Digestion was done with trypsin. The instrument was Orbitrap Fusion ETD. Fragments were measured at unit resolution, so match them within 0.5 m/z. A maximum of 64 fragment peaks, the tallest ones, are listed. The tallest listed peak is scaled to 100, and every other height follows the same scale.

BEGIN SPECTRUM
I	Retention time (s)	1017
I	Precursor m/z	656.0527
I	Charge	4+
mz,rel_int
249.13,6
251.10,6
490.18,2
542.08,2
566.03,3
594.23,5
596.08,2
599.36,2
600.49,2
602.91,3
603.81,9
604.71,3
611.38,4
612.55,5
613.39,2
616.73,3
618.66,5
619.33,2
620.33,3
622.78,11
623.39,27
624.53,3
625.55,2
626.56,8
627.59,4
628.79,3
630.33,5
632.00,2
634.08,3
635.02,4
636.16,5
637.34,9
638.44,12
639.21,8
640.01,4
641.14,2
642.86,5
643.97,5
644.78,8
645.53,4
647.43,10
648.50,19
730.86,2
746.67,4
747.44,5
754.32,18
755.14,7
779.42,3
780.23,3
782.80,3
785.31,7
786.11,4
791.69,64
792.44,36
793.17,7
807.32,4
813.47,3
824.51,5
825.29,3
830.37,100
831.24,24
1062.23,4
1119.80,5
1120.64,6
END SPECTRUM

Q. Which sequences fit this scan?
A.
* LHPESKDDKHGSYENAVHSGALDD: almost certain, 99%

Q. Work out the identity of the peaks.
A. y(2) 249.13, b(2) 251.10, y(5) 490.18, b(16)^3+ 603.81, b(11)^2+ 622.78, b(21)^3+ 754.32, b(7) 807.32, y(8) 813.47, b(23)^3+ 830.37

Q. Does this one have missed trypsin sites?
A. Total missed: 2 (after K6 and K9).

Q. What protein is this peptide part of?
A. T-complex protein 1 subunit alpha (Tcp1, P11983), residues 533 to 556.